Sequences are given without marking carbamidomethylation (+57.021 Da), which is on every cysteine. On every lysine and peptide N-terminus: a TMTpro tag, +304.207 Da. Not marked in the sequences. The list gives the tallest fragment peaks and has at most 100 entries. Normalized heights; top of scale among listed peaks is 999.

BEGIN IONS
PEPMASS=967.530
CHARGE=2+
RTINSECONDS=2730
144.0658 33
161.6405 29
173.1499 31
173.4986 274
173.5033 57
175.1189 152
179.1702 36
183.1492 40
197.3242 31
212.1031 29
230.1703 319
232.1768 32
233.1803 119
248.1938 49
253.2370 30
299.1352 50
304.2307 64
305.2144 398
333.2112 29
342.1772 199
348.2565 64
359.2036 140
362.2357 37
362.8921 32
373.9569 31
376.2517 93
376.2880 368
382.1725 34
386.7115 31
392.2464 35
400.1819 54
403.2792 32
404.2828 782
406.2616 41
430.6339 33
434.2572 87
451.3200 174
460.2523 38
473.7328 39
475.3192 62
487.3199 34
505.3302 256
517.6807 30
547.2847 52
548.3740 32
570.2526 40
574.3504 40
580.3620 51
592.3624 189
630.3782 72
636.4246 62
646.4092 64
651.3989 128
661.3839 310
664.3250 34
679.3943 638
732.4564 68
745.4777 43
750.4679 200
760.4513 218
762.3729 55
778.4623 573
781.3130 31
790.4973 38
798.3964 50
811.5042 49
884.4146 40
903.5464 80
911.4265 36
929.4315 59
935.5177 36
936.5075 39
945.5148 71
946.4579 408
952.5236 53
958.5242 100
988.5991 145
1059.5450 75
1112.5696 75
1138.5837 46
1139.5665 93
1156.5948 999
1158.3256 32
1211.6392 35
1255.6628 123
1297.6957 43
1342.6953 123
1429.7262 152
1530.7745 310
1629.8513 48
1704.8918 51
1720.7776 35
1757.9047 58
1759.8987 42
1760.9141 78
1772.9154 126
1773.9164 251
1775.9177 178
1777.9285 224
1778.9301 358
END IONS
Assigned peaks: 175.1189 y1 +R | 359.2036 y3 +PS | 460.2523 y4 +T | 547.2847 y5 +S | 762.3729 y8 +GGT | 946.4579 y10 +PS | 473.7328 y10 2+ | 1059.5450 y11 +L | 1156.5948 y12 +P | 1255.6628 y13 +V | 1342.6953 y14 +S | 1429.7262 y15 +S | 1530.7745 y16 +T | 404.2828 b1 +V | 505.3302 b2 +T | 592.3624 b3 +S | 679.3943 b4 +S | 778.4623 b5 +V | 988.5991 b7 +PL | 342.1772 y3-NH3 | 929.4315 y10-NH3 | 1138.5837 y12-H2O | 1139.5665 y12-NH3 | 487.3199 b2-H2O | 574.3504 b3-H2O | 661.3839 b4-H2O | 760.4513 b5-H2O | 376.2880 a1 | 651.3989 a4 | 750.4679 a5 | 958.5242 precursor-H2O 2+ | 299.1352 int(PSGG) | 400.1819 int(PSGGT) | 305.2144 cleaved tag
Plausible peptides:
  VTSSVPLPSGGTSTPSR (99%)
Matched intensity: 62%; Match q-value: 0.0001; Protein match: Sorting nexin-17 (Snx17, Q6AYS6); Location: 323-339; Measured neutral mass: 1933.045 Da

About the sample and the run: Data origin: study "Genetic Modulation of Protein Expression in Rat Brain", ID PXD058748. Sample origin: Rattus norvegicus. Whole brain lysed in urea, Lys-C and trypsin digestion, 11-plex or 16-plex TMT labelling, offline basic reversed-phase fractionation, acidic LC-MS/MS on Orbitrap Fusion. Recorded for this sample: material: whole brain. Protease: trypsin. MS2 spectra: HCD, acquired on Orbitrap Fusion.